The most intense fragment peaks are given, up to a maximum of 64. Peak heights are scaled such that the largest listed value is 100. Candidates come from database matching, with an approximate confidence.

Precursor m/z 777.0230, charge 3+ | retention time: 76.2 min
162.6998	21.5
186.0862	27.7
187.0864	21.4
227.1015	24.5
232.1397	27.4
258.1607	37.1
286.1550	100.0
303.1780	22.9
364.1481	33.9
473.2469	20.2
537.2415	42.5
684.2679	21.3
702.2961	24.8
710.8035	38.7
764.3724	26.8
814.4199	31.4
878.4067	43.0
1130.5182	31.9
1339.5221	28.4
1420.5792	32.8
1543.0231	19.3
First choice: VWLAEYFPEDSNGGNLSM(ox)AGR [90%]
PTMs: oxidation on M18 | Chemical formula: C102H149N27O34S | Theoretical neutral mass: 2328.0481 Da | Mass error: -0.4 ppm | Share of listed intensity explained: 70% | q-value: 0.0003 | Organism: Aspergillus brasiliensis | Observed mass: 2328.047 Da | Residues the ladder does not order: V1-W2, L3-F7, P8-N12, N15-L16, S17-M18, G20-R21
Peak identities:
286.1550 b2
878.4067 y9
537.2415 y5
710.8035 y14²⁺
258.1607 a2
364.1481 internal AEY
1130.5182 y12-CH4SO
232.1397 y2
764.3724 y7
702.2961 y14-NH3²⁺
227.1015 internal PE
303.1780 y3
473.2469 y5-CH4SO

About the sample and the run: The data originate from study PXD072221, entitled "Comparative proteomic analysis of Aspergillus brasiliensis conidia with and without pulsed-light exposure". The sample originates from Aspergillus brasiliensis CBS 101740. Conditions of this sample: strain: CBS 101740; material: conidia; treatment: untreated control; dose: 0 J/cm2. The peptides result from digestion with trypsin. Instrument used: Q Exactive HF.